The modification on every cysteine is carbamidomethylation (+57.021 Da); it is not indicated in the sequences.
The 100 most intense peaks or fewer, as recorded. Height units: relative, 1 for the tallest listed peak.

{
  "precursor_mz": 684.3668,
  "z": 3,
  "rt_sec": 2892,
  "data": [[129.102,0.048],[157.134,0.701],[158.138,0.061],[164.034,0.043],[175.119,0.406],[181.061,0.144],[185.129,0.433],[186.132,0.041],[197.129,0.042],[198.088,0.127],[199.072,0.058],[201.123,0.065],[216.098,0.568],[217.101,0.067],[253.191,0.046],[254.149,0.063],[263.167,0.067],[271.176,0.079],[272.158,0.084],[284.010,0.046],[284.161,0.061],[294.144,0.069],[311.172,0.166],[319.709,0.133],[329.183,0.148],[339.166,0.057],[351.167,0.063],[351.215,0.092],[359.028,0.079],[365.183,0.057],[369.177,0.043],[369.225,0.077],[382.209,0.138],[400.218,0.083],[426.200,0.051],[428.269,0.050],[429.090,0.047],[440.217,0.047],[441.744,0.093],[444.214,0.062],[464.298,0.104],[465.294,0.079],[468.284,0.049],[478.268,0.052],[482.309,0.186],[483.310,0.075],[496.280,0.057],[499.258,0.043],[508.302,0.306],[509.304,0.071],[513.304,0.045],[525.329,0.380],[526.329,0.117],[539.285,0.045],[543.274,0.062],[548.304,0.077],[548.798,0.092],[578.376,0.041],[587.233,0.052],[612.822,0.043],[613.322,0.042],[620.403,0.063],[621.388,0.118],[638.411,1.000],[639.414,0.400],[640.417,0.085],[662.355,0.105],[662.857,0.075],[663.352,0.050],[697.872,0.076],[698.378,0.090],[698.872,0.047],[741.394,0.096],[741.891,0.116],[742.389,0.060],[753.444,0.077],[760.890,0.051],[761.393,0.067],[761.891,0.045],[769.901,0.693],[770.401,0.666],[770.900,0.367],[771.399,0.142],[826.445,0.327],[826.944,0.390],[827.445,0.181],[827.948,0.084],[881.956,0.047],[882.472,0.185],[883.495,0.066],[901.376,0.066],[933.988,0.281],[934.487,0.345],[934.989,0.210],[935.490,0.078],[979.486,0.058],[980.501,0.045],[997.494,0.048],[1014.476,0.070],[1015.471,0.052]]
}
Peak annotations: 157.134 -> a_2, 158.138 -> a_2 13C, 175.119 -> y_1, 185.129 -> b_2, 186.132 -> b_2 13C, 198.088 -> int. SQ-18, 201.123 -> int. LS, 216.098 -> int. SQ, 217.101 -> int. SQ 13C, 254.149 -> b_3-18, 263.167 -> y_4^2, 272.158 -> b_3, 311.172 -> int. LSQ-18, 319.709 -> y_5^2, 329.183 -> int. LSQ, 351.215 -> int. PPR, 382.209 -> b_4-18, 400.218 -> b_4, 428.269 -> y_3, 441.744 -> y_7^2, 464.298 -> int. IPPR, 496.280 -> b_5-17, 508.302 -> y_4-17, 509.304 -> y_4-17 13C, 513.304 -> b_5, 525.329 -> y_4, 526.329 -> y_4 13C, 548.304 -> y_9^2, 612.822 -> y_10^2, 613.322 -> y_10^2 13C, 621.388 -> y_5-17, 638.411 -> y_5, 639.414 -> y_5 13C, 640.417 -> y_5 13C2, 662.355 -> y_11^2, 662.857 -> y_11^2 13C, 663.352 -> y_11^2 13C2, 697.872 -> y_12^2, 698.378 -> y_12^2 13C, 741.394 -> y_13^2, 741.891 -> y_13^2 13C, 742.389 -> y_13^2 13C2, 753.444 -> y_6, 760.890 -> y_14-18^2, 761.393 -> y_14-17^2, 761.891 -> y_14-17^2 13C, 769.901 -> y_14^2, 770.401 -> y_14^2 13C, 770.900 -> y_14^2 13C2, 771.399 -> y_14^2 13C3, 826.445 -> y_15^2, 826.944 -> y_15^2 13C, 827.445 -> y_15^2 13C2, 827.948 -> y_15^2 13C3, 881.956 -> y_16-17^2, 882.472 -> y_7, 933.988 -> y_17^2, 934.487 -> y_17^2 13C, 934.989 -> y_17^2 13C2, 935.490 -> y_17^2 13C3
ID: ALSQLGSAVEVNEDIPPRR (prob. 99%)
Modified residues: none
Calculated monoisotopic mass: 2050.0807 Da
Precursor error: -1.0 ppm
Explained intensity: 82%
Protein match: STAM-binding protein (STAMBP, O95630)
Organism: Homo sapiens
Neutral mass: 2050.079 Da

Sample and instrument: Organism: Homo sapiens. The proteins underwent trypsin digestion. Fragmentation was done with HCD.